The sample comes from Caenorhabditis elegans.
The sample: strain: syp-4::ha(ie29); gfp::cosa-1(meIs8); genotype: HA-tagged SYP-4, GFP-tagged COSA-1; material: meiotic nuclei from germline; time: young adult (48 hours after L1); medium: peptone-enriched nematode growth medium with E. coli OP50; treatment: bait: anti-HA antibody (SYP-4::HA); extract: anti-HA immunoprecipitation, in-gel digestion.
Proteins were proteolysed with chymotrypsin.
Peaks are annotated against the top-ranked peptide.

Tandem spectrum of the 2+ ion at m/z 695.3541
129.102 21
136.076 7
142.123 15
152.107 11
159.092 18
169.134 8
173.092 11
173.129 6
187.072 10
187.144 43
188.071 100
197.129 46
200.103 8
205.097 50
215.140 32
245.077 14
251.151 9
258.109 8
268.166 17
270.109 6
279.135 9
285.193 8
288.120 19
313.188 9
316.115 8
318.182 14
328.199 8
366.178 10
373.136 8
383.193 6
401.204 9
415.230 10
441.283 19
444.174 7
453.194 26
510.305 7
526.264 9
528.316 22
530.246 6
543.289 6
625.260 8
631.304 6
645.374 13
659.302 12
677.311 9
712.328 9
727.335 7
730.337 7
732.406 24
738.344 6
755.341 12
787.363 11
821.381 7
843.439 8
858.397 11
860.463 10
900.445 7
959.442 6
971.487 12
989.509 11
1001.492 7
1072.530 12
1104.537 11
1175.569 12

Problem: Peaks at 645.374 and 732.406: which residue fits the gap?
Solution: The match is serine (S): gap 87.032, residue mass 87.032.

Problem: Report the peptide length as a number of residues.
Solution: Residue count: 13.

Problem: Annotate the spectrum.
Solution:
159.092  W immonium
173.092  internal TA
187.072  internal AD
187.144  a2+
197.129  b2-H2O+
200.103  internal AGA
205.097  y1+
215.140  b2+
245.077  internal DE
258.109  internal EQ
268.166  b3-H2O+
270.109  internal TAD-H2O
288.120  internal TAD
313.188  internal AGAL
316.115  internal ADE
318.182  y2+
328.199  internal KAGA
373.136  internal DEQ
383.193  b4-H2O+
401.204  b4+
415.230  internal QSKA
444.174  internal ADEQ
530.246  b5+
645.374  y6+
732.406  y7+
843.439  y8-NH3+
860.463  y8+
989.509  y9+
1001.492  b10+
1072.530  b11+
1104.537  y10+
1175.569  y11+

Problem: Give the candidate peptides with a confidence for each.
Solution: LTADEQSKAGALW (near certain, 99%)

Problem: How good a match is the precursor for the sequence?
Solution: We calculate m/z 695.3541, so the error is 0.0 ppm.

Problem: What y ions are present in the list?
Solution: y1, y2, y6, y7, y8, y9, y10 and y11.

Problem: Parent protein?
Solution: L-type lectin-like domain-containing protein (ile-2, Q22170), residues 80 to 92.